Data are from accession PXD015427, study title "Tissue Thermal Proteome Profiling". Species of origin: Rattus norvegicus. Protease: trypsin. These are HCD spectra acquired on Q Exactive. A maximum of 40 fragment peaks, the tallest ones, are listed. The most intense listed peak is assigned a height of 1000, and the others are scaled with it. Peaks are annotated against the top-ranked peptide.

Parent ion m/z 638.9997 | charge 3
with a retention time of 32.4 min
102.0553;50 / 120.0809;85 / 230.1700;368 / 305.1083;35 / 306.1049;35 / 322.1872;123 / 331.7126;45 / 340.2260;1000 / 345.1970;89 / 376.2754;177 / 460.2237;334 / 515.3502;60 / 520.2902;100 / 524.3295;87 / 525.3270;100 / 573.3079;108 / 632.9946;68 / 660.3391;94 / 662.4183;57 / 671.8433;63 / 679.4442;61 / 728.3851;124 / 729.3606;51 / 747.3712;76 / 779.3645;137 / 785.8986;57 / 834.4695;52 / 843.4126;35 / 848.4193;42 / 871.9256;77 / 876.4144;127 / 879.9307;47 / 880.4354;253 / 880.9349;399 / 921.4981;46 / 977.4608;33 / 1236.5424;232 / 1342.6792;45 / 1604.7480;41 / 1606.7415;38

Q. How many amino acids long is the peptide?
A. 13 amino acid residues.

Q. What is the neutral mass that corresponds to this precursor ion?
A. A neutral mass of 1913.977 Da follows from (m/z − 1.00728) × 3.

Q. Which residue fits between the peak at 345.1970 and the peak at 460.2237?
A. Subtraction gives 115.0267, which matches the residue mass of aspartate (D) (115.0269).

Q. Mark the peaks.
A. 376.28 (y1) | 679.44 (y3) | 340.23 (y3 2+) | 520.29 (y7 2+) | 1342.68 (y10) | 671.84 (y10 2+) | 728.39 (y11 2+) | 785.90 (y12 2+) | 345.20 (b1) | 460.22 (b2) | 573.31 (b3) | 660.34 (b4) | 747.37 (b5) | 876.41 (b6) | 977.46 (b7) | 1236.54 (b10) | 515.35 (y2-NH3) | 662.42 (y3-NH3) | 331.71 (y3-NH3 2+) | 834.47 (y5-NH3) | 921.50 (y6-NH3) | 729.36 (b5-H2O) | 848.42 (a6) | 632.99 (precursor-H2O 3+) | 102.06 (immonium E) | 120.08 (immonium F) | 230.17 (intact tag)

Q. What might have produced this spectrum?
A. (tmt)-DDISSETSGDFRK(tmt) [high, 99%]